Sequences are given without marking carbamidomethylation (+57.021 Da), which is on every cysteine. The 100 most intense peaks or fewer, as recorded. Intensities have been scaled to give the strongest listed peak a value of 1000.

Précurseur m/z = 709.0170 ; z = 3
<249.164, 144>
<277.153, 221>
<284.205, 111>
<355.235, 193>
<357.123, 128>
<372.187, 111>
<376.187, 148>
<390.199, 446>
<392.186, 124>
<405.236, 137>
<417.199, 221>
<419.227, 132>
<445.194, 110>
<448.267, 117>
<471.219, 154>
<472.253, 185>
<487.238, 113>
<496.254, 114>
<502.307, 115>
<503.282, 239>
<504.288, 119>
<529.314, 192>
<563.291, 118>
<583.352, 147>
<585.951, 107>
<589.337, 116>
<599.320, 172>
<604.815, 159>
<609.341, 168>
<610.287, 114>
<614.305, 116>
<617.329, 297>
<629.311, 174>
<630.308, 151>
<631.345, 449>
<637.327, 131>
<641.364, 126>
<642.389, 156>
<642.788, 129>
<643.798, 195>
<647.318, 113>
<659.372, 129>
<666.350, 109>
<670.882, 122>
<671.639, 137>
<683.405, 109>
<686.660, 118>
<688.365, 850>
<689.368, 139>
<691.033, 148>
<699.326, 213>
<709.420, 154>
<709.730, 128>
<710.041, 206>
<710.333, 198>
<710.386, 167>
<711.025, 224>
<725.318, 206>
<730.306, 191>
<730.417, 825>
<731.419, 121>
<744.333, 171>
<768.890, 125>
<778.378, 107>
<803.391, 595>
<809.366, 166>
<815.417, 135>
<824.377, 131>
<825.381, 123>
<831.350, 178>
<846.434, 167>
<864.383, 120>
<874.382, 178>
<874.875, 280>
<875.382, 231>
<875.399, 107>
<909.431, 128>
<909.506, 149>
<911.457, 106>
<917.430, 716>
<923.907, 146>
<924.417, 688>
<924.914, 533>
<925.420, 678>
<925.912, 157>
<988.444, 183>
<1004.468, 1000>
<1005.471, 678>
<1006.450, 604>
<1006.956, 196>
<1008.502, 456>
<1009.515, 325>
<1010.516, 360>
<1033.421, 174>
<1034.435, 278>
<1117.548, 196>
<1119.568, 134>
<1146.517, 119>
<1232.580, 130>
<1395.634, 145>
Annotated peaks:
390.20 → y3
503.28 → y4
631.35 → y5
688.37 → y6
803.39 → y7
917.43 → y8
1004.47 → y9
1117.55 → y10
1232.58 → y11
1395.63 → y12
355.24 → b4
502.31 → b5
617.33 → b6
730.42 → b7
1008.50 → b9
372.19 → y3-18
599.32 → b6-18
589.34 → a6
376.19 → int(FDL)
504.29 → y4 13C
689.37 → y6 13C
731.42 → b7 13C
1005.47 → y9 13C
Putative peptide: LAVAFDLYDISNDGQIDQK
Certainty: secure
Calculated monoisotopic mass: 2124.0375 Da
Explained intensity: 37%
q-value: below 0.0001
From protein: EF-hand domain-containing protein (QVE165_LOCUS13079, A0A814E8I0)

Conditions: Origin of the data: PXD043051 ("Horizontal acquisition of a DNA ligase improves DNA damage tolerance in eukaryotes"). Origin (species): Adineta vaga. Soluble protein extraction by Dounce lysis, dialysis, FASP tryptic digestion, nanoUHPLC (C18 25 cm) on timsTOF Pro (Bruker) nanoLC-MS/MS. The protein sample was treated with trypsin for digestion. Instrument = timsTOF Pro.